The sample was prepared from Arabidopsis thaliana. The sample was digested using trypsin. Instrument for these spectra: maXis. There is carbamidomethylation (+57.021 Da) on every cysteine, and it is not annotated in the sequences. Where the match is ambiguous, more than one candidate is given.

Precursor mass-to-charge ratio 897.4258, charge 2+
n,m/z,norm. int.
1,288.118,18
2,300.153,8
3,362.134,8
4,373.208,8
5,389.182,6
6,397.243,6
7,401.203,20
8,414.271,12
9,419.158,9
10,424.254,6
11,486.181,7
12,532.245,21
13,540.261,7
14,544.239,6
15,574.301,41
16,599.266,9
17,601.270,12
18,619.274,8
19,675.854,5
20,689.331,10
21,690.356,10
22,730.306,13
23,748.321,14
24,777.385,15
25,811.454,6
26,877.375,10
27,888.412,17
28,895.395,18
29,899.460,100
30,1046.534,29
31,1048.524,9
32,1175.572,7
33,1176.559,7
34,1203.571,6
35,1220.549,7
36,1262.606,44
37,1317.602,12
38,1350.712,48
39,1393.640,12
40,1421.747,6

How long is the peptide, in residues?
Its length is 16 residues.

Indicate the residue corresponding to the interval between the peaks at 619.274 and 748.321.
For a gap of 129.047, the match is glutamate (E), with residue mass 129.043.

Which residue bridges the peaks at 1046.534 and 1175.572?
Observed 129.038, residue mass 129.043, matched to glutamate (E).

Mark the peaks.
899.460 (y8) | 1262.606 (y11) | 574.301 (y5) | 1046.534 (y9) | 532.245 (b5) | 401.203 (b4) | 288.118 (b3) | 895.395 (b8) | 888.412 (prec-H2O 2+) | 748.321 (b7) | 730.306 (b7-H2O) | 601.270 (b6-H2O) | 1393.640 (y12) | 1317.602 (b12) | 877.375 (b8-H2O) | 689.331 (y6) | 300.153 (internal-GEI) | 373.208 (a4) | 619.274 (b6) | 1220.549 (b11) | 1175.572 (y10)

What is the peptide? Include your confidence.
{"TGEIMSEFPLDPQMAK": "99%"}

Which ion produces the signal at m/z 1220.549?
Peak at m/z 1220.549, assigned b11: the first 11 residues (TGEIMSEFPLD), charge 1+.

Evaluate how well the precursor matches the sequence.
The deviation from the calculated m/z of 897.4261 is -0.3 ppm.